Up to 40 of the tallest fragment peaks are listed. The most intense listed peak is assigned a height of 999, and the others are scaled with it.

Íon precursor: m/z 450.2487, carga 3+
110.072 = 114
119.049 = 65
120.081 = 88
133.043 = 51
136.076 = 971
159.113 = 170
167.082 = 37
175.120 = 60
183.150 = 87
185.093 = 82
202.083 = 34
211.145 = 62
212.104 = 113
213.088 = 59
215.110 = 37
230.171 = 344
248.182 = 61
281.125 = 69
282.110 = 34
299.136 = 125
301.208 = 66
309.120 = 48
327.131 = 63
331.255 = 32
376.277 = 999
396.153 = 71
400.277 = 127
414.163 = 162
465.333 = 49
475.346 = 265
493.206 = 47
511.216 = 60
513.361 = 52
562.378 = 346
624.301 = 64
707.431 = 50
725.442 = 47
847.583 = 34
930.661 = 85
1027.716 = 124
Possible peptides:
#1 DPNSPLYSVK[+229.1629]	very high
Modifications: a TMT 6/10/11-plex tag on K10
Calculated monoisotopic mass: 1347.7237 Da
Bonds covered: 8 of 9
Residues the ladder does not order: D1-P2
Peaks accounted for:
110.072 = 114 [unassigned]
119.049 = 65 [unassigned]
120.081 = 88 [unassigned]
133.043 = 51 [unassigned]
136.076 = 971 [Y immonium]
159.113 = 170 [unassigned]
167.082 = 37 [unassigned]
175.120 = 60 [unassigned]
183.150 = 87 [PL-CO internal]
185.093 = 82 [a2]
202.083 = 34 [NS internal]
211.145 = 62 [PL internal]
212.104 = 113 [PN internal]
213.088 = 59 [b2]
215.110 = 37 [unassigned]
230.171 = 344 [intact tag]
248.182 = 61 [unassigned]
281.125 = 69 [unassigned]
282.110 = 34 [unassigned]
299.136 = 125 [a3]
301.208 = 66 [unassigned]
309.120 = 48 [b3-H2O]
327.131 = 63 [b3]
331.255 = 32 [unassigned]
376.277 = 999 [y1]
396.153 = 71 [b4-H2O]
400.277 = 127 [unassigned]
414.163 = 162 [b4]
465.333 = 49 [unassigned]
475.346 = 265 [y2]
493.206 = 47 [b5-H2O]
511.216 = 60 [b5]
513.361 = 52 [unassigned]
562.378 = 346 [y3]
624.301 = 64 [b6]
707.431 = 50 [y4-H2O]
725.442 = 47 [y4]
847.583 = 34 [unassigned]
930.661 = 85 [unassigned]
1027.716 = 124 [unassigned]

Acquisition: organism=Homo sapiens. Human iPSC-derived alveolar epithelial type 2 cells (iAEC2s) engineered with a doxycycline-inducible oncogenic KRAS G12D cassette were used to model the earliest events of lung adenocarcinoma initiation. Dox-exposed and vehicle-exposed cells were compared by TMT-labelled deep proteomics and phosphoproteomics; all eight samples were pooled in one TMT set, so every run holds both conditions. Recorded for this sample: strain: iPSC line with NKX2-1 GFP and SFTPC tdTomato reporters; material: iPSC-derived alveolar epithelial type 2 cells; genotype: doxycycline-inducible KRAS G12D in AAVS1; extract: whole proteome; tmt mix: doxycycline vs vehicle. Protease used: trypsin. The spectra were recorded on Q Exactive HF-X. Note that fragments of known charge are reported as if singly charged.